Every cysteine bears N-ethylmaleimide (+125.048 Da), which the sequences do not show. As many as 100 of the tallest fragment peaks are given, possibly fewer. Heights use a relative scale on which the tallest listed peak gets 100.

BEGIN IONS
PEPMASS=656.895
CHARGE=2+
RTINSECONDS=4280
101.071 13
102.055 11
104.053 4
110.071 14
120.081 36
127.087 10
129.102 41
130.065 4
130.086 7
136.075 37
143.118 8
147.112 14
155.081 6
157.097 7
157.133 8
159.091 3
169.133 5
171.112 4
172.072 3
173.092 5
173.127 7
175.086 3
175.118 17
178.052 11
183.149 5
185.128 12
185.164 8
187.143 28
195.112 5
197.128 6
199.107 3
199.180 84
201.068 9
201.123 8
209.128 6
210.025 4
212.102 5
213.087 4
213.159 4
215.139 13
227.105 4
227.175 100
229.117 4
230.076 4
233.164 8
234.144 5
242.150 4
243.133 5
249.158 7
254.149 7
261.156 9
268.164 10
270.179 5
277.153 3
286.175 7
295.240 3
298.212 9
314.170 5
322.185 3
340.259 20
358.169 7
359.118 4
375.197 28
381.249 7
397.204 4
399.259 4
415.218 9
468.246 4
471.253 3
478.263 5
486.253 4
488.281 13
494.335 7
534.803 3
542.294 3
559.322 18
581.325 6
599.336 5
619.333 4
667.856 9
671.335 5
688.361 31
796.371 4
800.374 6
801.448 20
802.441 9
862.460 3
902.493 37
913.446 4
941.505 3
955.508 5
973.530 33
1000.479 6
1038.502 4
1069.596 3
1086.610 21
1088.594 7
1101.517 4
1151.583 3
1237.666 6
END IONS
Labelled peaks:
102.06: E immonium
129.10: y(1)-H2O
130.09: y(1)-NH3
147.11: y(1)
155.08: int(AT-H2O)
157.13: int(LA-CO)
172.07: int(NG)
173.09: int(AT)
185.13: int(LA)
187.14: int(TI-CO)
197.13: int(TI-H2O)
199.18: a(2)
215.14: int(TI)
227.18: b(2)
243.13: int(IE)
261.16: y(3)
268.16: int(LAT-H2O)
286.18: int(LAT)
298.21: int(LLA)
314.17: int(IEA)
340.26: b(3)
358.17: y(4)-NH3
375.20: y(4)
399.26: int(LLAT)
415.22: int(ATIE)
471.25: y(5)-NH3
478.26: y(10)-H2O 2+
488.28: y(5)
494.34: b(5)-H2O
534.80: y(11)-H2O 2+
542.29: y(6)-NH3
559.32: y(6)
671.34: y(7)-NH3
688.36: y(7)
801.45: y(8)
902.49: y(9)
973.53: y(10)
1069.60: y(11)-NH3
1086.61: y(11)
Top candidate: LLLATIEAINGGK
Est. probability: 99%
Other contenders: none
Modifications: none
Formula: C59H105N15O18
Monoisotopic mass: 1311.7762 Da
Explained intensity: 61%
Backbone bonds with an ion: 10 of 12
Protein match: Aldehyde dehydrogenase 1A1 (Aldh1a1, P51647)
Taxon: Rattus norvegicus
Observed mass: 1311.775 Da
Order not fixed by the main ion series: none

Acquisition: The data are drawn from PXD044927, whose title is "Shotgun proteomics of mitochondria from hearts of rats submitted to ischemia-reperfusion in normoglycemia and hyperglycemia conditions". Organism of origin: Rattus norvegicus. Study of how hyperglycemia affects heart sensitivity to ischemia-reperfusion. Isolated rat hearts were perfused ex vivo with normoglycemic or hyperglycemic Krebs-Henseleit buffer and submitted to ischemia-reperfusion, and cardiac mitochondria were analysed by label-free shotgun proteomics. Conditions of this sample: material: cardiac mitochondria; treatment: ex vivo ischemia-reperfusion; medium: hyperglycemic Krebs-Henseleit buffer. The protease here was trypsin. Data were collected on Q Exactive HF.